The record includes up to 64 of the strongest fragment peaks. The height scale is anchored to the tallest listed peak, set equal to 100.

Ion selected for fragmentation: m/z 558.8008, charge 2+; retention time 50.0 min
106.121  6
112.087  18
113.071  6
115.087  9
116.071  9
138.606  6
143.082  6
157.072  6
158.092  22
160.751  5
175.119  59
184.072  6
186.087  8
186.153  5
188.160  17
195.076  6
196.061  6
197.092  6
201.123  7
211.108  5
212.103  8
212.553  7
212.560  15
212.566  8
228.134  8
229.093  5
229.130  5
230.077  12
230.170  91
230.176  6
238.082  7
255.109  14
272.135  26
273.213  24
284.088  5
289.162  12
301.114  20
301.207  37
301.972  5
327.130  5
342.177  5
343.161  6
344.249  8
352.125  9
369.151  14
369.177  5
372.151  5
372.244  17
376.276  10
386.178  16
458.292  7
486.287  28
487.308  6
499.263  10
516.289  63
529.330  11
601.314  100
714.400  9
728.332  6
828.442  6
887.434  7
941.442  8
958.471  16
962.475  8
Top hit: [TMT6plex]-AANDLNNR [very strong]
Elemental formula: C42[13C]4H78N15[15N]O16
Calculated mass: 1115.5886 Da
Mass error: -1.4 ppm
Backbone bonds with an ion: 7 of 7
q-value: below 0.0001
Measured neutral mass: 1115.587 Da
Order not fixed by the main ion series: none
Identified fragments: y1 = 175.119, y2 = 289.162, y4 = 516.289, b1 = 301.207, b2 = 372.244, b3 = 486.287, b4 = 601.314, b5 = 714.400, b6 = 828.442, y1-NH3 = 158.092, y2-NH3 = 272.135, y3-NH3 = 386.178, y4-NH3 = 499.263, y6-NH3 = 728.332, a1 = 273.213, a2 = 344.249, a3 = 458.292, AN internal = 186.087, LN internal = 228.134, NN internal = 229.093, ND internal = 230.077, AND internal = 301.114, LNN internal = 342.177, NDL internal = 343.161, Imm-R-NH3 = 112.087, intact tag = 230.170

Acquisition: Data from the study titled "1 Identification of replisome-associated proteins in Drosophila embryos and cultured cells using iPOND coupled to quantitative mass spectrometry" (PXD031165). Taxonomy: Drosophila melanogaster. The sample: material: whole embryos; time: 3-5 h after egg laying (post-MZT); extract: iPOND streptavidin pull-down of EdU-labelled nascent chromatin; multiplexed conditions: EdU pulse and thymidine chase replicates. Digest: trypsin. Dissociation method: HCD.